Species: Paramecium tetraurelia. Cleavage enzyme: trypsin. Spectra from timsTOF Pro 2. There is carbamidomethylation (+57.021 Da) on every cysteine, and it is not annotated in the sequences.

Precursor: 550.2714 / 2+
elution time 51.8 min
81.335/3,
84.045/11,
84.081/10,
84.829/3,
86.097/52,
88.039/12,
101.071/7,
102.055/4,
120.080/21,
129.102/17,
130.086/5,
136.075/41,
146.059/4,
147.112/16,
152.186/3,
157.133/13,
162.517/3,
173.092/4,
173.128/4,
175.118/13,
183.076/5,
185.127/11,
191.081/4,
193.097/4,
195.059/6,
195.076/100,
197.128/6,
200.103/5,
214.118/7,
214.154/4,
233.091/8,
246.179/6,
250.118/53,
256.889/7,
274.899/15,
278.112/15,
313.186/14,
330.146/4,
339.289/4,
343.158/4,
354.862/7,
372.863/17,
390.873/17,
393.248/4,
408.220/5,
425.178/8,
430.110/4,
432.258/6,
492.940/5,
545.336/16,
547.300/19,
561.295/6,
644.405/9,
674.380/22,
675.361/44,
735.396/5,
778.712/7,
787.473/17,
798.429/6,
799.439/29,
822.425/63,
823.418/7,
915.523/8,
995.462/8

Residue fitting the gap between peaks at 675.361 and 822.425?
The distance between the peaks is 147.064, which fits the residue mass of phenylalanine (F), 147.068.

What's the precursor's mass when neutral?
1098.528 Da, calculated as (m/z − 1.00728) × 2.

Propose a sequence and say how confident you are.
NYFQLCVR - 0.85

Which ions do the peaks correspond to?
{"175.118": "y_1", "547.300": "y_4", "675.361": "y_5", "822.425": "y_6", "278.112": "b_2", "425.178": "b_3", "250.118": "a_2", "84.045": "imm Q-NH3", "86.097": "imm L/I", "101.071": "imm Q", "120.080": "imm F", "136.075": "imm Y"}
Probable second peptide in the scan: ALQILREEK (2+, m/z 550.33): y_1 147.112, b_2 185.127, b_3 313.186, y_4 561.295, y_5 674.380, y_7 915.523